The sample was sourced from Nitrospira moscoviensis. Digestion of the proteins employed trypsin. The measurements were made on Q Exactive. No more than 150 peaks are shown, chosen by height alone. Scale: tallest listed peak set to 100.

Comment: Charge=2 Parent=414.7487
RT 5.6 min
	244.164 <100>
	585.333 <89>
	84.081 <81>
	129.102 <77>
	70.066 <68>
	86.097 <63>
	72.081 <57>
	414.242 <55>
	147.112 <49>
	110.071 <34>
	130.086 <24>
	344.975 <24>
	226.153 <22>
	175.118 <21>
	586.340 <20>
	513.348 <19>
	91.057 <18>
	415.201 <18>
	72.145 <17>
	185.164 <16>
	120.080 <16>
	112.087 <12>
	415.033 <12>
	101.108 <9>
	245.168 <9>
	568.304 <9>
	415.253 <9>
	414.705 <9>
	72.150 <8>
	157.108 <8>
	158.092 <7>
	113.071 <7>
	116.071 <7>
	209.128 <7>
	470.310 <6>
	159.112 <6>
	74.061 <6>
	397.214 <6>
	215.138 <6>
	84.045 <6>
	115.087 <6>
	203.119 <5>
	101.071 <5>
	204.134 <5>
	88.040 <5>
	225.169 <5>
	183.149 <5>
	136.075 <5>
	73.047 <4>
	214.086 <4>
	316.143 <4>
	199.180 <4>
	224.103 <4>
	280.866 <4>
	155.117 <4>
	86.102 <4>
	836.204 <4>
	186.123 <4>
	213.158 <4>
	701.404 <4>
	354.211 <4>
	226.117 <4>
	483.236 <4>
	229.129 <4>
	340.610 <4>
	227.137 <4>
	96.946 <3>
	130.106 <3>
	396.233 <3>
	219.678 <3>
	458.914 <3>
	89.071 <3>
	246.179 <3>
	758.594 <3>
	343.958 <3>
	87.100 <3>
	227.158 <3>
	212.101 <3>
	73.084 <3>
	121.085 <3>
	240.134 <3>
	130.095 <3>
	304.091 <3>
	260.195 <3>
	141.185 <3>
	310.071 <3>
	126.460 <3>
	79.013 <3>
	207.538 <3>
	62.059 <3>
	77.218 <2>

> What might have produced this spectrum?
1. RLTVDPK [0.85]
2. none of these [0.15]

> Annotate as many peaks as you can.
70.07 (imm. P), 72.08 (imm. V), 74.06 (imm. T), 84.08 (imm. K-NH3), 86.10 (imm. L/I), 87.10 (imm. L/I 13C), 88.04 (imm. D), 101.11 (imm. K), 112.09 (imm. R-NH3), 129.10 (y1-H2O), 130.09 (y1-NH3), 130.11 (y1-H2O 13C), 147.11 (y1), 215.14 (internal-LT), 226.15 (y2-H2O), 227.14 (y2-NH3), 227.16 (y2-H2O 13C), 244.16 (y2), 245.17 (y2 13C), 354.21 (b3-NH3), 470.31 (b4), 568.30 (b5-NH3), 585.33 (b5), 586.34 (b5 13C)

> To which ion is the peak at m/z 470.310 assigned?
Assignment for m/z 470.310: b4, i.e. the first 4 residues (RLTV), charge 1+.

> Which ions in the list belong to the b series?
b4 and b5.